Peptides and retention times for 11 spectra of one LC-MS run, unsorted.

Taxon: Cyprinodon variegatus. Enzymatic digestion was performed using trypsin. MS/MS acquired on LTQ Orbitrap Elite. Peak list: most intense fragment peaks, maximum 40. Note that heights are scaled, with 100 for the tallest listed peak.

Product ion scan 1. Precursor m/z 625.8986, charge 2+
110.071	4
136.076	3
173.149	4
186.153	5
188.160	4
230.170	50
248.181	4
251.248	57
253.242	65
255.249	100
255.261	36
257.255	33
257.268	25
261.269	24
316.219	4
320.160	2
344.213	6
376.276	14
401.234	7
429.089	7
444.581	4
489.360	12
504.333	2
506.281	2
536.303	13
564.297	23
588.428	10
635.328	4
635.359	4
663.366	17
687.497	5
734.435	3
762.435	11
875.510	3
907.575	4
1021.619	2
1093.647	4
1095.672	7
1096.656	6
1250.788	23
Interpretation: [TMT6plex]-NGYVVLK[TMT6plex] (prob. 0.99)
Fragment assignments: 136.076 Y immonium; 230.170 intact tag; 316.219 a1; 320.160 internal-GYV; 344.213 b1; 376.276 y1; 401.234 b2; 489.360 y2; 536.303 a3; 564.297 b3; 588.428 y3; 663.366 b4; 687.497 y4; 734.435 a5; 762.435 b5; 875.510 b6; 907.575 y6; 1250.788 p
Elution time: 94.6 minutes

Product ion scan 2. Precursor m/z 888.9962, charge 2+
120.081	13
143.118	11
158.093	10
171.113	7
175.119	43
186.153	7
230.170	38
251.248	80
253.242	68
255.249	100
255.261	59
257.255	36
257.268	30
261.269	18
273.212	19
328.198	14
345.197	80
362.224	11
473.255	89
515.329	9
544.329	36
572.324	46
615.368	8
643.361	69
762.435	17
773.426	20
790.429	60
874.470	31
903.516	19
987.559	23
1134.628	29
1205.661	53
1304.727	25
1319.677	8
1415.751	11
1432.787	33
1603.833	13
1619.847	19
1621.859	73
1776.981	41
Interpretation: [TMT6plex]-DQVAFITGGGSGIGLR (prob. 0.99)
Fragment assignments: 120.081 F immonium; 143.118 internal-VA-CO; 158.093 y1-NH3; 171.113 internal-VA; 175.119 y1; 230.170 intact tag; 328.198 y3-NH3; 345.197 b1; 473.255 b2; 515.329 y5; 544.329 a3; 572.324 b3; 615.368 a4; 643.361 b4; 762.435 a5; 773.426 y9; 790.429 b5; 874.470 y10; 903.516 b6; 987.559 y11; 1134.628 y12; 1205.661 y13; 1304.727 y14; 1319.677 b12; 1776.981 p
Elution time: 130.7 minutes

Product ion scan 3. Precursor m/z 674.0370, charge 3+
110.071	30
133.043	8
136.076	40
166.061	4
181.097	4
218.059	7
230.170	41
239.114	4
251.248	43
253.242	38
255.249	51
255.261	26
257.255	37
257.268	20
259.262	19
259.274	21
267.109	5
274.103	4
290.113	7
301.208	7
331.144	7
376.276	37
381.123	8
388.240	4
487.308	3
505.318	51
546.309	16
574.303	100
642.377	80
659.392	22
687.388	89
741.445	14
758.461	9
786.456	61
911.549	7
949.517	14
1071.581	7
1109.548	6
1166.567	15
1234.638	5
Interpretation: [TMT6plex]-ASGEIVYC[Carbamidomethyl]GLVHEK[TMT6plex] (prob. 0.99)
Fragment assignments: 110.071 H immonium; 133.043 C(cam) immonium; 136.076 Y immonium; 218.059 internal-C[Carbamidomethyl]G; 230.170 intact tag; 239.114 internal-HE-CO; 267.109 internal-HE; 274.103 internal-SGE; 301.208 b1; 331.144 internal-C[Carbamidomethyl]GL; 376.276 y1; 381.123 internal-YC[Carbamidomethyl]G; 388.240 b2; 487.308 y2-H2O; 505.318 y2; 546.309 a4; 574.303 b4; 642.377 y3; 659.392 a5; 687.388 b5; 741.445 y4; 758.461 a6; 786.456 b6; 911.549 y6; 949.517 b7; 1071.581 y7; 1109.548 b8; 1166.567 b9; 1234.638 y8
Elution time: 100.6 minutes

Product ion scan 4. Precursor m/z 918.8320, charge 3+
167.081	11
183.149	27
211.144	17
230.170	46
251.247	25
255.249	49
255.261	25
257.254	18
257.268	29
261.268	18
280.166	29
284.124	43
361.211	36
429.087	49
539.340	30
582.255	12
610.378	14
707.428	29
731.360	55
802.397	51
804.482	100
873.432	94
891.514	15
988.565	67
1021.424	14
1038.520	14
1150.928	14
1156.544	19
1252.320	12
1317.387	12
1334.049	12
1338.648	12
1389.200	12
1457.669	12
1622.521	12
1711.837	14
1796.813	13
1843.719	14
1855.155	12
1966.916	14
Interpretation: [TMT6plex]-MPSADAAPADLSPISLPSPPAYK[TMT6plex] (prob. 0.99)
Fragment assignments: 183.149 internal-PI-CO; 211.144 internal-PI; 230.170 intact tag; 284.124 internal-PAD; 361.211 b1; 539.340 y2; 610.378 y3; 707.428 y4; 731.360 b5; 802.397 b6; 804.482 y5; 873.432 b7; 891.514 y6; 988.565 y7; 1156.544 b10; 1338.648 b12-H2O
Elution time: 157.0 minutes

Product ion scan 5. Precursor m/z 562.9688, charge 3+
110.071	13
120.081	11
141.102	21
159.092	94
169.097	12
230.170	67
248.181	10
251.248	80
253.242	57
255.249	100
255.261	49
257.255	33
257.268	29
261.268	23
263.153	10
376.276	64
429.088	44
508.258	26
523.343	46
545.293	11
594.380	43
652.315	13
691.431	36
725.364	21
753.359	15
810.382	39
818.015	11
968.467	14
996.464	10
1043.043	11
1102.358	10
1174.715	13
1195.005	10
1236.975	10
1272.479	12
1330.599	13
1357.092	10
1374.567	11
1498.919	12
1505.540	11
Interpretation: [TMT6plex]-YDSGTGWPAFK[TMT6plex] (prob. 0.99)
Fragment assignments: 120.081 F immonium; 159.092 W immonium; 230.170 intact tag; 376.276 y1; 508.258 b2; 523.343 y2; 594.380 y3; 652.315 b4; 691.431 y4; 725.364 a5; 753.359 b5; 810.382 b6; 968.467 a7; 996.464 b7
Elution time: 128.0 minutes

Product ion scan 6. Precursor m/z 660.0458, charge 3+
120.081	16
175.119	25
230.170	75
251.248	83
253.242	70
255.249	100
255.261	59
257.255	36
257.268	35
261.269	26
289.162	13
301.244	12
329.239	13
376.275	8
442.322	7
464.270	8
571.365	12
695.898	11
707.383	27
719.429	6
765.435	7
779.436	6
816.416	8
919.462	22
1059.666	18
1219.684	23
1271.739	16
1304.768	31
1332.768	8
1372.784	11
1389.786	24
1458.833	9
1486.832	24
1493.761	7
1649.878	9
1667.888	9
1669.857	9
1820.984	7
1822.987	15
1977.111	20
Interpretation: [TMT6plex]-VLEMK[TMT6plex]PDTNAFVR (prob. 0.99)
Fragment assignments: 120.081 F immonium; 175.119 y1; 230.170 intact tag; 301.244 a1; 329.239 b1; 442.322 b2; 571.365 b3; 707.383 y6; 779.436 b10++; 919.462 y8; 1059.666 b5; 1271.739 b7; 1372.784 b8; 1458.833 a9; 1486.832 b9; 1649.878 y12
Elution time: 114.9 minutes

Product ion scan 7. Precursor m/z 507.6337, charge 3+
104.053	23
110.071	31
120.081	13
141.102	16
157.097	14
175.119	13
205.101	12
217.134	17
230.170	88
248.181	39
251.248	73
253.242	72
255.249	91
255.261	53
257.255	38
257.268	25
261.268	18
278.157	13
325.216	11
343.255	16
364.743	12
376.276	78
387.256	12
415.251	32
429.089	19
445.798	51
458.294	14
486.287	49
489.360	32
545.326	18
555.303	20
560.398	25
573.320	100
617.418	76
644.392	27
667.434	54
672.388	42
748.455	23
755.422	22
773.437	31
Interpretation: [TMT6plex]-GQASVTMGALK[TMT6plex] (prob. 0.99)
Fragment assignments: 104.053 M immonium; 230.170 intact tag; 376.276 y1; 387.256 a2; 415.251 b2; 458.294 a3; 486.287 b3; 489.360 y2; 545.326 a4; 555.303 b4-H2O; 560.398 y3; 573.320 b4; 617.418 y4; 644.392 a5; 672.388 b5; 748.455 y5; 755.422 b6-H2O; 773.437 b6
Elution time: 94.1 minutes

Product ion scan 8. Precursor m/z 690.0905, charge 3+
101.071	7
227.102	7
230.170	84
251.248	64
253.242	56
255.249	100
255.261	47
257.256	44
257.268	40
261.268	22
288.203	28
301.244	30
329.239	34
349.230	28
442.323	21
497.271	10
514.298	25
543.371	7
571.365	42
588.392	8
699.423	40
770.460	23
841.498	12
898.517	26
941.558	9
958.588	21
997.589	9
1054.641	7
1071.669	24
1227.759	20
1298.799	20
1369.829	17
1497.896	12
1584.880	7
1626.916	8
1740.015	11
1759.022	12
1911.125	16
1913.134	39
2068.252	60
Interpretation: [TMT6plex]-VLEQAAGVLSK[TMT6plex]PELR (prob. 0.99)
Fragment assignments: 101.071 Q immonium; 227.102 internal-PE; 230.170 intact tag; 288.203 y2; 301.244 a1; 329.239 b1; 442.323 b2; 497.271 y4-NH3; 514.298 y4; 543.371 a3; 571.365 b3; 699.423 b4; 770.460 b5; 841.498 b6; 898.517 b7; 941.558 y6-NH3; 958.588 y6; 997.589 b8; 1054.641 y7-NH3; 1071.669 y7; 1227.759 y9; 1298.799 y10; 1369.829 y11; 1497.896 y12; 1740.015 y14; 2068.252 p
Elution time: 126.6 minutes

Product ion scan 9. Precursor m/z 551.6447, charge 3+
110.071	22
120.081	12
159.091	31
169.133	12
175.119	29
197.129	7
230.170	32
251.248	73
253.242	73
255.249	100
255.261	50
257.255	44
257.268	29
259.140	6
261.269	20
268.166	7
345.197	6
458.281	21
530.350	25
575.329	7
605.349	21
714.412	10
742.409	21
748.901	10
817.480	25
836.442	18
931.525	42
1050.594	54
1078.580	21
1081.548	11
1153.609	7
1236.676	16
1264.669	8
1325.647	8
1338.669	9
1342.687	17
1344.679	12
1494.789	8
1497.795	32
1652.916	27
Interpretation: [TMT6plex]-DK[TMT6plex]DNFWLTR (prob. 0.99)
Fragment assignments: 120.081 F immonium; 159.091 W immonium; 175.119 y1; 230.170 intact tag; 259.140 y2-NH3; 345.197 b1; 575.329 y4; 817.480 b3; 836.442 y6; 931.525 b4; 1236.676 a6; 1264.669 b6; 1652.916 p
Elution time: 103.4 minutes

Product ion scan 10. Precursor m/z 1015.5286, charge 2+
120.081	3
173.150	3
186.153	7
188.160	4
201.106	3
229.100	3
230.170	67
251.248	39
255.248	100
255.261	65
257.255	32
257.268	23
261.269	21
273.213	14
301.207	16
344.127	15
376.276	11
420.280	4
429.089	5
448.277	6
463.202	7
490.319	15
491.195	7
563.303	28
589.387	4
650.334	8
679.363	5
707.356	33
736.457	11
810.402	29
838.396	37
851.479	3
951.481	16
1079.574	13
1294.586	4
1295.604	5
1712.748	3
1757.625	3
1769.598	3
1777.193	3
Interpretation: [TMT6plex]-AFDSGMLPMDFVNK[TMT6plex] (prob. 0.99)
Fragment assignments: 120.081 F immonium; 230.170 intact tag; 273.213 a1; 301.207 b1; 344.127 internal-PMD; 376.276 y1; 420.280 a2; 448.277 b2; 490.319 y2; 491.195 internal-PMDF; 563.303 b3; 589.387 y3; 650.334 b4; 679.363 a5; 707.356 b5; 736.457 y4; 810.402 a6; 838.396 b6; 851.479 y5; 951.481 b7; 1079.574 y7
Elution time: 165.5 minutes

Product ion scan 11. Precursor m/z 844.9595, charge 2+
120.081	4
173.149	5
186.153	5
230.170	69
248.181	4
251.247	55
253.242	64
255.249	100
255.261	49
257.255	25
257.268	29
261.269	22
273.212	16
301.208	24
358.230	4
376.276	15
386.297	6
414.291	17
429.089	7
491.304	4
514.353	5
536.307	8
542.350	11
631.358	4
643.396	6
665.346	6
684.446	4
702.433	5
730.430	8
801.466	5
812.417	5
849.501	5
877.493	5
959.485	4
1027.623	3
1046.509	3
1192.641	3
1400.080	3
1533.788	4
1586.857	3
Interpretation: [TMT6plex]-ALQTSFFEC[Carbamidomethyl]K[TMT6plex] (prob. 0.99)
Fragment assignments: 120.081 F immonium; 230.170 intact tag; 273.212 a1; 301.208 b1; 376.276 y1; 386.297 a2; 414.291 b2; 514.353 a3; 536.307 y2; 542.350 b3; 643.396 b4; 665.346 y3; 702.433 a5; 730.430 b5; 812.417 y4; 849.501 a6; 877.493 b6; 959.485 y5; 1046.509 y6
Elution time: 125.4 minutes